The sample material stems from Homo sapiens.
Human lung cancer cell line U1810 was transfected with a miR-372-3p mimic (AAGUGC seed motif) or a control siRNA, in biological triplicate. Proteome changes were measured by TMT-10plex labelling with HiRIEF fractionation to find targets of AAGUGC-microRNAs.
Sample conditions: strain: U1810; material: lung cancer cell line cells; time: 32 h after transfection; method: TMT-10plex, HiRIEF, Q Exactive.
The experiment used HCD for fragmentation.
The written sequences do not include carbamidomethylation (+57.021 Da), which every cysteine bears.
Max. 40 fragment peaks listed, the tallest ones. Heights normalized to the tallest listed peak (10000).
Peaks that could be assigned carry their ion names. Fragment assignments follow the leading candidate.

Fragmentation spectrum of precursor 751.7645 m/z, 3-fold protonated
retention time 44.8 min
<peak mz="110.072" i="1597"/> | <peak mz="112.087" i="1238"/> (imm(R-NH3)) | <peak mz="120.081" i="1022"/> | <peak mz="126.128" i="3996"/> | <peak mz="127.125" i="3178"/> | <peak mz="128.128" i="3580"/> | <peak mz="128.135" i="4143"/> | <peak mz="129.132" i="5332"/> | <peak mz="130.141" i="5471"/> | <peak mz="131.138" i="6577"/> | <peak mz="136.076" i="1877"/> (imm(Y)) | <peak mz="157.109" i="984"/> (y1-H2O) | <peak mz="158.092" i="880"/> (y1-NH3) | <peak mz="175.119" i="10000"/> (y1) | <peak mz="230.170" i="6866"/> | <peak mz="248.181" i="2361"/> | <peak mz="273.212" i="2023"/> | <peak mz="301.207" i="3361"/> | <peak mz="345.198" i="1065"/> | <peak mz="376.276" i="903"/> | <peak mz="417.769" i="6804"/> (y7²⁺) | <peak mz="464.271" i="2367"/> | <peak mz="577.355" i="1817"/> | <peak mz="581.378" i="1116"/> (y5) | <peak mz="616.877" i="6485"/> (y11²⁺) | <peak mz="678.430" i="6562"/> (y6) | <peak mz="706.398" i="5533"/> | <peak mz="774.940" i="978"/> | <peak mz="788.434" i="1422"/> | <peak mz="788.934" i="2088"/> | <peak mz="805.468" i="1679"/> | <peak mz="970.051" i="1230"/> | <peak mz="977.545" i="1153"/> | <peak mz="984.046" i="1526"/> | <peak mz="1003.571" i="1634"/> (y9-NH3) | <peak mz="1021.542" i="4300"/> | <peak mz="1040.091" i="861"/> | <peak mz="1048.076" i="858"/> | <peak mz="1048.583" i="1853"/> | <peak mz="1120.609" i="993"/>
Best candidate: TKAYLEVTDVIADRPPPVIR - fairly high, 90%
Formula: C102H169N27O30; Theoretical neutral mass: 2252.2529 Da; Share of listed intensity explained: 32%; Bond coverage: 5 of 19; Protein: Roundabout homolog 1 (ROBO1, Q9Y6N7); Protein positions: 439-458; Residues whose order the peaks leave open: T1-D9, V10-D13, P16-I19